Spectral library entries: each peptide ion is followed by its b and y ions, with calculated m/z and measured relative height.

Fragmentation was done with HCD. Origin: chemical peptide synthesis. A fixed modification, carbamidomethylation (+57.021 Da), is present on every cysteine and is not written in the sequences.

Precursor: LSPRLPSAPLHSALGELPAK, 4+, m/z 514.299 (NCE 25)
201.123  15 = b2
315.203  3 = y3
411.571  1 = y12+++
428.287  2 = y4
511.785  3 = y10++
613.016  10 = b18+++
614.351  3 = y6
616.854  5 = y12++
618.691  100 = y18+++
647.702  23 = y19+++
695.888  1 = y14++
727.435  2 = y7
798.472  2 = y8
813.952  1 = b16++
885.504  3 = y9

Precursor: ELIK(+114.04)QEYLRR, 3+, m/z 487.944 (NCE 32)
175.119  13 = y1
243.134  7 = b2
304.187  10 = y4++
368.709  11 = y5++
432.738  61 = y6++
553.807  99 = y7++
607.367  4 = y4
610.349  100 = y8++
666.891  14 = y9++
736.410  1 = y5
864.469  1 = y6

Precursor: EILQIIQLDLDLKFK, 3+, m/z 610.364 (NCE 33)
147.113  26 = y1
243.134  24 = b2
294.181  31 = y2
382.239  9 = y6++
422.276  9 = y3
484.277  17 = b4
535.360  34 = y4
560.324  25 = y9++
597.361  10 = b5
616.866  43 = y10++
650.387  30 = y5
673.408  32 = y11++
737.437  7 = y12++
763.471  35 = y6
793.979  18 = y13++
878.498  72 = y7
991.582  100 = y8
1119.641  47 = y9
1232.725  33 = y10

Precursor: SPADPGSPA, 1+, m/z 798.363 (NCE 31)
185.092  22 = b2
187.108  86 = y2
256.129  34 = b3
274.140  19 = y3
331.161  4 = y4
371.156  84 = b4
428.214  100 = y5
468.209  4 = b5
525.230  23 = b6
543.241  6 = y6
612.262  63 = b7
711.331  3 = y8

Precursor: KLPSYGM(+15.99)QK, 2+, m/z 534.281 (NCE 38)
147.113  13 = y1
242.186  19 = b2
275.171  10 = y2
413.692  42 = y7++
422.207  13 = y3
479.228  26 = y4
642.292  32 = y5
729.324  58 = y6
826.376  100 = y7
939.460  6 = y8

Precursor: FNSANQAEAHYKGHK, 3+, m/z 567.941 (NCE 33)
147.113  17 = y1
262.119  52 = b2
284.172  8 = y2
341.193  22 = y3
349.151  10 = b3
385.209  3 = y6++
420.727  9 = y7++
469.288  11 = y4
485.249  5 = y8++
520.767  21 = y9++
534.231  3 = b5
584.797  13 = y10++
617.268  1 = b11++
632.352  23 = y5
641.818  53 = y11++
662.289  3 = b6
677.337  34 = y12++
720.853  100 = y13++
777.874  39 = y14++
840.448  22 = y7
969.490  21 = y8
1040.527  27 = y9
1168.586  6 = y10
1282.629  3 = y11